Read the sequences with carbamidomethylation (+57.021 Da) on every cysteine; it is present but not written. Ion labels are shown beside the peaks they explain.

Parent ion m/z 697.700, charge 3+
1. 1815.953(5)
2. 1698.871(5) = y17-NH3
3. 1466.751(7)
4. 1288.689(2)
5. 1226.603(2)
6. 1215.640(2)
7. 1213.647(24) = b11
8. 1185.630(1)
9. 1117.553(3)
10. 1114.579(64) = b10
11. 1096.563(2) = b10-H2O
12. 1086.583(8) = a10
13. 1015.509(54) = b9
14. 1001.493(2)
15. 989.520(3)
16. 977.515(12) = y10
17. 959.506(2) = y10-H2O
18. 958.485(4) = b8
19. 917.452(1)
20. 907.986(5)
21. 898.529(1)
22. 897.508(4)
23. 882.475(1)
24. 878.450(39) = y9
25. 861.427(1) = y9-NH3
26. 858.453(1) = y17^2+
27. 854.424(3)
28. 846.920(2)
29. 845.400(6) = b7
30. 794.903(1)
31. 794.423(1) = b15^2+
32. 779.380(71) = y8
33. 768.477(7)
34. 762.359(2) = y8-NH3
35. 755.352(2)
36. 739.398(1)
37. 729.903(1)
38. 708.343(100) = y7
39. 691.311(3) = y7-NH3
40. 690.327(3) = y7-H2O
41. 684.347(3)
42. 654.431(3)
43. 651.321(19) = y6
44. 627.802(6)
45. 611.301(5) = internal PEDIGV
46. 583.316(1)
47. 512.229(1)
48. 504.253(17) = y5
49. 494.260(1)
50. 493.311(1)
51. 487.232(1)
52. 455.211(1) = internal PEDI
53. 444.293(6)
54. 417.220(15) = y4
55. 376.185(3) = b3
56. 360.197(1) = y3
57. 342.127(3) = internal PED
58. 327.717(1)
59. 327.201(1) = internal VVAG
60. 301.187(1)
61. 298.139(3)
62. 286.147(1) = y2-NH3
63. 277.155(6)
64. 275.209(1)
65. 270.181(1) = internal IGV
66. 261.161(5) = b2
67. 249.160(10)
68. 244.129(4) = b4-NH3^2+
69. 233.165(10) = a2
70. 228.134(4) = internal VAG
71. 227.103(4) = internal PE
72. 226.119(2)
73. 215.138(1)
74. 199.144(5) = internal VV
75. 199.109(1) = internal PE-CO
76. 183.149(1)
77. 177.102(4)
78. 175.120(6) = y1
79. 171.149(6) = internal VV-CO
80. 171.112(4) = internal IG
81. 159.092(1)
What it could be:
  FLDKPEDIGVVVAGFSGGQR, probability 0.99
Modifications: none | Matched intensity: 82% | Cleavages seen: 14 of 19 | Observed mass: 2090.078 Da | Residues the ladder does not order: F1-L2, K4-D7, G18-Q19

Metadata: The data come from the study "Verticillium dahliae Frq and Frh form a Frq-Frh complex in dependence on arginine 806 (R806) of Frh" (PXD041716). Sample origin: Verticillium dahliae JR2. Experimental condition: strain: JR2; material: mycelium; medium: simulated xylem medium; time: 2 days; extract: GFP pull-down eluate. Proteins were subjected to digestion with trypsin. For these measurements the instrument was Q Exactive HF. The peak lists were processed by MaxQuant, which moves fragments of known charge to their 1+ m/z.